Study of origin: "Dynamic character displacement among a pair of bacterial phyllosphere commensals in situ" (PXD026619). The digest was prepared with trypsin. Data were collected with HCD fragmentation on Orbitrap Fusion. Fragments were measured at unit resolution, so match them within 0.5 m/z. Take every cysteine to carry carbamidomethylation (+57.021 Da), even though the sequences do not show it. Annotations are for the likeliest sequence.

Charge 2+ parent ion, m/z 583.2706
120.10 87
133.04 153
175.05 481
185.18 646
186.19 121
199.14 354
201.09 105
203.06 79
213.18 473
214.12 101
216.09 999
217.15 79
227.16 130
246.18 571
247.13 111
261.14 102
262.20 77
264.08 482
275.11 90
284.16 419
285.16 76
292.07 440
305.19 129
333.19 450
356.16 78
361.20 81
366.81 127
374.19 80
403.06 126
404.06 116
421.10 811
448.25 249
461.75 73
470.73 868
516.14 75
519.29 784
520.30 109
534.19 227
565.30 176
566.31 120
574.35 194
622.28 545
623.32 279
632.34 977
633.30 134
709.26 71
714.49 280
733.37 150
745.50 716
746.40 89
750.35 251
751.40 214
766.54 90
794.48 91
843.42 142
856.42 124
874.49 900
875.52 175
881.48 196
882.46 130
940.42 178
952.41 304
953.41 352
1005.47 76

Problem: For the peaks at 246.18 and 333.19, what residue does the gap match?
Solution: For a gap of 87.01, the match is serine (S), with residue mass 87.03.

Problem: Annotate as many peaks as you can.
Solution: 175.05: y1 | 246.18: y2 | 333.19: y3 | 448.25: y4 | 519.29: y5 | 632.34: y6 | 745.50: y7 | 874.49: y8 | 1005.47: y9 | 292.07: b2 | 421.10: b3 | 534.19: b4 | 856.42: y8-H2O | 403.06: b3-H2O | 516.14: b4-H2O | 133.04: a1 | 264.08: a2 | 574.35: prec-H2O 2+ | 520.30: y5 isotope | 633.30: y6 isotope | 746.40: y7 isotope | 875.52: y8 isotope

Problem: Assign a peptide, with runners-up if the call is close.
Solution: CMELLADSAR
How sure: 99%
Alternatives: none close

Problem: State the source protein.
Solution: Histidine phosphotransferase (HKX05_01445, A0A7Y7QRP4, Sphingomonas sanguinis), residues 46 to 55; it is shared, with other genes numbering 4.

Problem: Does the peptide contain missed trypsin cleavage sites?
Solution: Zero missed sites.

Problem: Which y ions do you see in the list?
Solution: y1, y2, y3, y4, y5, y6, y7, y8 and y9.

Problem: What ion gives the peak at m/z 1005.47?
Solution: Ion y9 is the peak at m/z 1005.47: the last 9 residues (MELLADSAR), charge 1+.